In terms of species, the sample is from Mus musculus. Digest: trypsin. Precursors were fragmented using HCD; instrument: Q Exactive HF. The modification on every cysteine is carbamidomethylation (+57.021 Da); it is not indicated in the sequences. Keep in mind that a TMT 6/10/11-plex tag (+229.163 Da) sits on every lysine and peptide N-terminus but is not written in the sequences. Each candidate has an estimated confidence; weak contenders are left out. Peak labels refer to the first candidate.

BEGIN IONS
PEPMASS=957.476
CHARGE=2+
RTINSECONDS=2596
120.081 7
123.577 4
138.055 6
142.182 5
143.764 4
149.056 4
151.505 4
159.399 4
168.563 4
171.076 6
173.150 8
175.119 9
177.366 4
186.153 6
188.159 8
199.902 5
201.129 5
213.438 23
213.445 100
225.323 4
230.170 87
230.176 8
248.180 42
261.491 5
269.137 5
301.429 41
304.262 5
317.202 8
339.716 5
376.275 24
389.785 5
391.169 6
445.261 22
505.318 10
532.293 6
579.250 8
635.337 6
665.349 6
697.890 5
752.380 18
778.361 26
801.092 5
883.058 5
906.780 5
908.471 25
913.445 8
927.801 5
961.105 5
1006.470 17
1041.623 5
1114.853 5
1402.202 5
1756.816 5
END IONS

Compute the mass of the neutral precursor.
Subtract 1.00728 from the m/z and multiply the result by 2: 1912.937 Da.

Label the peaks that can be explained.
  376.275 y1
  505.318 y2
  665.349 y3
  752.380 y4
  908.471 y6
  317.202 b1
  445.261 b2
  532.293 b3
  778.361 b5
  1006.470 b7
  230.170 tag ion

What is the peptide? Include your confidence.
SQSMDIDGVSCEK - very high

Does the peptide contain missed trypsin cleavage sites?
The peptide contains none.

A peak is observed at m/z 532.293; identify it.
The signal at m/z 532.293 is annotated b3: the first 3 residues (SQS), charge 1+.

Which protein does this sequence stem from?
Ubiquitin conjugation factor E4 B (Ube4b, Q9ES00), residues 103 to 115; the same sequence is also encoded elsewhere (other genes: 2).